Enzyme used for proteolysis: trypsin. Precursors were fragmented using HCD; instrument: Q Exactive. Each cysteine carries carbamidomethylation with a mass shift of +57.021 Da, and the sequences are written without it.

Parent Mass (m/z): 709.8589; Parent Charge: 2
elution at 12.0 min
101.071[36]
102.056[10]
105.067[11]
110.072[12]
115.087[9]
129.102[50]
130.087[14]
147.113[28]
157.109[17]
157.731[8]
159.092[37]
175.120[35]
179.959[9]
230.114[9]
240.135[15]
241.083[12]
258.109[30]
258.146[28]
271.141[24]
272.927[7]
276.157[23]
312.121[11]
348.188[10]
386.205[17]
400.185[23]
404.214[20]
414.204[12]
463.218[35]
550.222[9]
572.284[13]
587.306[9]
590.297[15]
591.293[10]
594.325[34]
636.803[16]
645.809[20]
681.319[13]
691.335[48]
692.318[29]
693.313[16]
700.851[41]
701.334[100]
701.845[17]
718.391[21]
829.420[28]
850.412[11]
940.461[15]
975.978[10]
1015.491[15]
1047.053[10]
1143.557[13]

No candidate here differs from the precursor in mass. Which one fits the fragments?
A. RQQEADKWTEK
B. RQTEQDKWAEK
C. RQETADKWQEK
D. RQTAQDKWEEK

Answer: C
Matched b and y ions per candidate: 5 for A, 5 for B, 11 for C and 5 for D.

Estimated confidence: firm
Ion assignments: 701.334 (b6); 129.102 (y1-H2O); 700.851 (precursor-H2O++); 159.092 (W immonium); 101.071 (Q immonium); 258.109 (internal-QE); 829.420 (b7); 147.113 (y1); 258.146 (y2-H2O); 276.157 (y2); 718.391 (y5); 404.214 (y3); 386.205 (y3-H2O); 636.803 (b10++); 590.297 (y4); 1015.491 (b8); 130.087 (y1-NH3); 1143.557 (b9); 572.284 (b9++); 102.056 (E immonium); 230.114 (internal-QE-CO)